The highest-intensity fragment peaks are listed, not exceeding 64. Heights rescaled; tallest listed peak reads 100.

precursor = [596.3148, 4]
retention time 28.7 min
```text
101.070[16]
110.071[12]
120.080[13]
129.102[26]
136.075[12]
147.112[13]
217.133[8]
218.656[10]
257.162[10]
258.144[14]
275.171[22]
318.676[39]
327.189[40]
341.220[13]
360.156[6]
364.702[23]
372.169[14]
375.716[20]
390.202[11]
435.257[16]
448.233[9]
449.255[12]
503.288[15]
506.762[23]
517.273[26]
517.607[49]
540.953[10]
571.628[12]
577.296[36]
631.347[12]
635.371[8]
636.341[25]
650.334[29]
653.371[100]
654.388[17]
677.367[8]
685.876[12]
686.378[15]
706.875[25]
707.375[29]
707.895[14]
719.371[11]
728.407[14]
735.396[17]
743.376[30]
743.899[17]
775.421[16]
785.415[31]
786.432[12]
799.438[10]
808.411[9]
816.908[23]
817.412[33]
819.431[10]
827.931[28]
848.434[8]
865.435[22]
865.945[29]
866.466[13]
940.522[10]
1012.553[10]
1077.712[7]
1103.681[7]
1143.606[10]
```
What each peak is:
ion	m/z
y1 +K	147.112
y2 +Q	275.171
y3 +D	390.202
y4 +I	503.288
y5 +Q	631.347
y6 +P	728.407
y6^2	364.702
y7 +G	785.415
y11^2	636.341
y12^2 +V	685.876
y13^2 +D	743.376
y14^2 +F	816.908
y15^2 +P	865.435
y15^3	577.296
b6	653.371
b6^2	327.189
b7^2 +P	375.716
b8^2 +F	449.255
b9^2 +D	506.762
b13^2	735.396
b15^2 +QG	827.931
y1-H2O	129.102
y2-H2O	257.162
y2-NH3	258.144
y8-H2O^2	448.233
y12-NH3^2	677.367
y14-NH3^2	808.411
b6-H2O	635.371
b6-NH3^2	318.676
b15-NH3^2	819.431
int DPF	360.156
immonium Q	101.070
immonium F	120.080
y12^2 13C	686.378
y14^2 13C	817.412
Shortlist:
- KRPVGDPFDVKTEQGPQIDQK 0.99
Elemental formula: C104H168N30O34 | Monoisotopic mass: 2381.2339 Da | Precursor error: -1.6 ppm | Explained intensity: 62% | Bonds covered: 13 of 20 | Protein match: Retinaldehyde dehydrogenase 3 (ALDH1A3, P47895) | Protein positions: 340-360 | Organism: Homo sapiens | Measured neutral mass: 2381.230 Da | Stretches of unproven order: K1-D6, K11-E13

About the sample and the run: Taxon: Homo sapiens. Digested with trypsin. Fragmentation = HCD.